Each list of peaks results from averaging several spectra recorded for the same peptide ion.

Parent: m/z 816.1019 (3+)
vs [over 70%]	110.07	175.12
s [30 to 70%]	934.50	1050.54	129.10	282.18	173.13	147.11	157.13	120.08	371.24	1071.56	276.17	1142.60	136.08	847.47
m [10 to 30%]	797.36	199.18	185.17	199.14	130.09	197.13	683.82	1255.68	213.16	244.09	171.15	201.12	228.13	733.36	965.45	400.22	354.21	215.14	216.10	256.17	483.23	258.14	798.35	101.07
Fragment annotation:
immonium Q	101.07
immonium H	110.07
immonium F	120.08
a2	171.15
int(TV-CO)	173.13
y1	175.12
int(PV)	197.13
b2	199.14
int(TV)	201.12
int(DQ-CO)	216.10
int(DQ)	244.09
b3-CH4SO	282.18
y3-NH3	354.21
y3	371.24
b7-CH4SO	733.36
b7	797.36
b7 13C	798.35
y7	847.47
y8	934.50
b9	965.45
y9	1071.56
y10	1142.60
y11	1255.68
Leading candidate: VVM(ox)HDQAPALIIAHSTVFEPVR [98%]
Mods: oxidation on M3
Formula: C110H176N30O31S
Matched intensity: 62%
Protein: Dipeptide-binding protein (dppA, P23847)
Order taken from the database: M3-A7, P8-A9, T16-E19, P20-V21

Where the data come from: The sample was taken from Escherichia coli. Fragmentation technique: HCD.